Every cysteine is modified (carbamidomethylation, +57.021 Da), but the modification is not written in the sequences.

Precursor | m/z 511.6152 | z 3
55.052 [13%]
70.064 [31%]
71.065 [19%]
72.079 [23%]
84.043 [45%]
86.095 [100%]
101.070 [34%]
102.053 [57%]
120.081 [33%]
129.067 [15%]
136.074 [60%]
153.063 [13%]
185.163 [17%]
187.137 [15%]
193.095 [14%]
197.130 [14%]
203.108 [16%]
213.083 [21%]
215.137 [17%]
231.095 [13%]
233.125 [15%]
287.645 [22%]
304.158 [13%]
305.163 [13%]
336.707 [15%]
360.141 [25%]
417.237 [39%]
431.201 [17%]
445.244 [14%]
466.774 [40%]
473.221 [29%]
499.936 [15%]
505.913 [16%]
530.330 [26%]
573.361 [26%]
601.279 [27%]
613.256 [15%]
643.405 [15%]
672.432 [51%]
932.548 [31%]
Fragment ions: y5 573.361; y6 672.432; y8 932.548; y8 2+ 466.774; b2 231.095; b3 360.141; b4 473.221; b5 601.279; b2-H2O 213.083; immonium P 70.064; immonium V 72.079; immonium E-H2O 84.043; immonium L/I 86.095; immonium Q 101.070; immonium Y 136.074
Leading candidate: TEELQPYVLDVVK
Probability: 99%
Alternatives: -
PTMs: none; Elemental formula: C70H113N15O23; Intensity explained: 54%; Bond coverage: 6 of 12; From protein: Aspartate aminotransferase (L484_014455, W9QJN2); Position in protein: 102-114; Measured neutral mass: 1531.824 Da; Stretches of unproven order: T1-E2, P6-Y7, L9-K13

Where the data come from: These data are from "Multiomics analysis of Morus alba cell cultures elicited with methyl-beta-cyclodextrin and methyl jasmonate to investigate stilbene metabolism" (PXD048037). Organism: Morus alba. Sample details: material: suspension culture cells; extract: total protein, phenol extraction, tryptic digest. The digesting enzyme was trypsin. Note that the data were acquired on 6550 iFunnel Q-TOF LC/MS with CID fragmentation.